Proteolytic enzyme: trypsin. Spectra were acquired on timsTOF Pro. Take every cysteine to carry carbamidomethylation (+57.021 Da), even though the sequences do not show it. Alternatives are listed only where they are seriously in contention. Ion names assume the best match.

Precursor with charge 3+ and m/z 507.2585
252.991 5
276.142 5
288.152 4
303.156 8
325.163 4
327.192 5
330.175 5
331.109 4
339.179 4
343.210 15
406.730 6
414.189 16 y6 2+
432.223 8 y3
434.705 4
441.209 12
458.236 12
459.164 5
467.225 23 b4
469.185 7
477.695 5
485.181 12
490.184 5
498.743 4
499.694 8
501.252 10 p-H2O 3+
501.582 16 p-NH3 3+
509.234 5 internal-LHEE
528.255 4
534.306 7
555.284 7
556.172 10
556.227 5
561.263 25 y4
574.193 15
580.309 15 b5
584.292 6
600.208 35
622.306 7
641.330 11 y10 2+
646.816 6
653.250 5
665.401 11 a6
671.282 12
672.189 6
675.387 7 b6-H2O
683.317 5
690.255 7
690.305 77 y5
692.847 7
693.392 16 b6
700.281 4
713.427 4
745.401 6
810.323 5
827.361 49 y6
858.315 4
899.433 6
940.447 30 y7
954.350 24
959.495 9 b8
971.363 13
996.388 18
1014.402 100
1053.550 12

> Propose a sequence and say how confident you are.
HTVELLHEEQER - 99%

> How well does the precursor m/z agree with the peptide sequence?
Error +7.2 ppm vs. calculated m/z 507.2548.

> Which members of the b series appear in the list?
b4, b5, b6 and b8.